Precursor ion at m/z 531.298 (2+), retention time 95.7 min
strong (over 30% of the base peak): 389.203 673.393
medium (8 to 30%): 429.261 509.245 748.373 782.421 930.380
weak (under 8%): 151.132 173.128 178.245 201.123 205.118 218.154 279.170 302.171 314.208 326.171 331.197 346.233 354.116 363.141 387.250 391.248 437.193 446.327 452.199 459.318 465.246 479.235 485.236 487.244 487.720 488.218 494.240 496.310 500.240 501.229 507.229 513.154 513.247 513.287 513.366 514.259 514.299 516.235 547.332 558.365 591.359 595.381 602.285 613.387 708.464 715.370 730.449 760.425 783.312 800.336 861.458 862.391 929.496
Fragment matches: 205.12 (y2 +SV) | 302.17 (y3 +P) | 389.20 (y4 +S) | 673.39 (b6) | 760.43 (b7 +S)
ID: ALLDLFSPSV
ID confidence: 65%
Next best: none found
Precursor neutral mass: 1060.581 Da

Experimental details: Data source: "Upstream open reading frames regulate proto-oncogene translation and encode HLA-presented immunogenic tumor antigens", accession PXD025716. The material is from Homo sapiens. Sample conditions: material: CD34-enriched hematopoietic progenitor cells from mobilized blood; clinical group: benign (no hematological malignancy); extract: HLA class I peptides (W6/32 immunoaffinity); method: nano-LC-MS/MS, Orbitrap Fusion Lumos, CID, positive. No protease was used to prepare these peptides. The spectra were recorded with CID fragmentation.